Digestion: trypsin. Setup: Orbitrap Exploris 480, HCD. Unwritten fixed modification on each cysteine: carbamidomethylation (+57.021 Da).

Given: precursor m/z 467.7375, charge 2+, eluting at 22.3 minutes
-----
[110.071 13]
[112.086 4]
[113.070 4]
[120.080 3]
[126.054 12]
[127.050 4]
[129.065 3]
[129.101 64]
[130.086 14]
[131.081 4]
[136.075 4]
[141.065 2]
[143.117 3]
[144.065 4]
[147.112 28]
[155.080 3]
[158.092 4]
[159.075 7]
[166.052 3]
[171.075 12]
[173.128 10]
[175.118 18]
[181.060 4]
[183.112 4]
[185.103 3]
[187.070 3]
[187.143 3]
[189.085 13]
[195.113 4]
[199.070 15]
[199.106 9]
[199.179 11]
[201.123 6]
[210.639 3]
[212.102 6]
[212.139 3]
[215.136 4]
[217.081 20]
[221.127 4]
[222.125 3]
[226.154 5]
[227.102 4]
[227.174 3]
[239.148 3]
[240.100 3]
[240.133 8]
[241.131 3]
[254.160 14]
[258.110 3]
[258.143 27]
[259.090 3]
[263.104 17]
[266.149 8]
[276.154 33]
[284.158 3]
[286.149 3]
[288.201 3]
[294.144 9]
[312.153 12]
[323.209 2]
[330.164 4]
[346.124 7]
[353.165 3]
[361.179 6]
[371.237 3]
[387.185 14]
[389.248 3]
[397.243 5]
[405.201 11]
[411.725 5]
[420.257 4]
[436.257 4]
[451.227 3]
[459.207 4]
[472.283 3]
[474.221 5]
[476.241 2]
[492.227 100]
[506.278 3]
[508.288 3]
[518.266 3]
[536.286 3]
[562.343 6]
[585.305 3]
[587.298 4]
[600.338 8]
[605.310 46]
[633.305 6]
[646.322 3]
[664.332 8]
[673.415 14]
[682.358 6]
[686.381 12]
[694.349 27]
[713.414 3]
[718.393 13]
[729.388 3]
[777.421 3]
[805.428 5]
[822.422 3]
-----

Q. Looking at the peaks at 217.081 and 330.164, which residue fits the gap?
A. Delta = 113.083; match: leucine or isoleucine (L/I) (residue mass 113.084).

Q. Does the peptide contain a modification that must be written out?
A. No, none to report.

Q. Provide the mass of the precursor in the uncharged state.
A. Take the m/z, subtract 1.00728, multiply what remains by 2, and you get 933.460 Da.

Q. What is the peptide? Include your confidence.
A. ESLISEEK
Confidence in the match: 99%

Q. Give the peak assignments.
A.
147.112 → y1
276.154 → y2
492.227 → y4
605.310 → y5
718.393 → y6
805.428 → y7
217.081 → b2
330.164 → b3
129.101 → y1-H2O
130.086 → y1-NH3
258.143 → y2-H2O
387.185 → y3-H2O
474.221 → y4-H2O
587.298 → y5-H2O
199.070 → b2-H2O
312.153 → b3-H2O
189.085 → a2
173.128 → internal-SL-CO
183.112 → internal-SL-H2O
199.179 → internal-LI-CO
201.123 → internal-SL
227.174 → internal-LI
259.090 → internal-EE
346.124 → internal-SEE
459.207 → internal-ISEE

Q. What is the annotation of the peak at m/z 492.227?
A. Ion y4 is the peak at m/z 492.227: the last 4 residues (SEEK), charge 1+.